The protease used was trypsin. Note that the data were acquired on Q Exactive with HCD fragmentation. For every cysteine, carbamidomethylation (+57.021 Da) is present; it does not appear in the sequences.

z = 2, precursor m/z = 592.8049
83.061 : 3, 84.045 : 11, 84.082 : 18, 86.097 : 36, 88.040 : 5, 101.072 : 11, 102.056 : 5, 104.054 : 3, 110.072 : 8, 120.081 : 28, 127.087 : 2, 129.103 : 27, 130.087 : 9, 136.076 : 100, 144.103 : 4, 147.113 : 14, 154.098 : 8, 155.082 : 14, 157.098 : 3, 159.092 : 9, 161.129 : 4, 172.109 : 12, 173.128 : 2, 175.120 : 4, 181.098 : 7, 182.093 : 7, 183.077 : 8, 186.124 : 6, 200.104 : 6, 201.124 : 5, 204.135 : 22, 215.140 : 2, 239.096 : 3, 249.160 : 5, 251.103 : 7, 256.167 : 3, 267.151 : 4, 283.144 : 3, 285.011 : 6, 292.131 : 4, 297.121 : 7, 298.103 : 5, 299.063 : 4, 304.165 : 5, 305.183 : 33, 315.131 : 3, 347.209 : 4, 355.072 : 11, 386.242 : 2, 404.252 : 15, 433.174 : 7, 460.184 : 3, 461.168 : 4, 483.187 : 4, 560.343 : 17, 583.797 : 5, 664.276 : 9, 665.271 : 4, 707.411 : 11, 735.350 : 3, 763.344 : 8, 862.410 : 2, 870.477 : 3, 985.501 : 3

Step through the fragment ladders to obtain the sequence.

Precursor: m/z 592.8049; charge: 2+; neutral mass: 1183.595 Da.

y ions, from the C-terminus, starting at water plus a proton (19.018):
y1 147.113: +128.095 = K
y2 204.135: +57.022 = G
y3 305.183: +101.048 = T
y4 404.252: +99.069 = V
y ion 560.343: +156.091 = a gap (could be R, or G + V, in either order)
y ion 707.411: +147.068 = F
y ion 870.477: +163.066 = Y
y ion 985.501: +115.024 = D
The last y ion falls 199.10 short of MH+, which corresponds to a gap (could be A + Q, in either order)

b-ion ladder, read starting at the N-terminus, from a single proton (1.007):
b2 200.104: +199.097 = a gap (could be A + Q, in either order)
b3 315.131: +115.027 = D

That gives [199.097]DYF[156.091]VTGK; these steps do not settle the rest.

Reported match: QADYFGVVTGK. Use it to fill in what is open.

199.097 Da is QA, whose residues add up to 199.096.
156.091 Da is GV, whose residues add up to 156.090.
Peptide mass: 1183.587 Da (calculated).

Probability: 99%
Peak labels:
136.08  imm(Y)
305.18  y3+
120.08  imm(F)
129.10  y1-H2O+
204.14  y2+
84.08  imm(K-NH3)
560.34  y6+
404.25  y4+
147.11  y1+
172.11  a2+
84.05  imm(Q-NH3)
101.07  a1+
707.41  y7+
664.28  b6-H2O+
130.09  y1-NH3+
763.34  b7-H2O+
183.08  b2-NH3+
297.12  b3-H2O+
182.09  b2-H2O+
186.12  y2-H2O+
200.10  b2+
201.12  int VT
298.10  b3-NH3+
583.80  p-H2O++
88.04  imm(D)
304.17  int FGV
461.17  b4-NH3+
483.19  int DYFG
256.17  int GVV
157.10  int GV
460.18  b4-H2O+
985.50  y9+
870.48  y8+
315.13  b3+
173.13  int VT-CO
386.24  y4-H2O+
862.41  b8-H2O+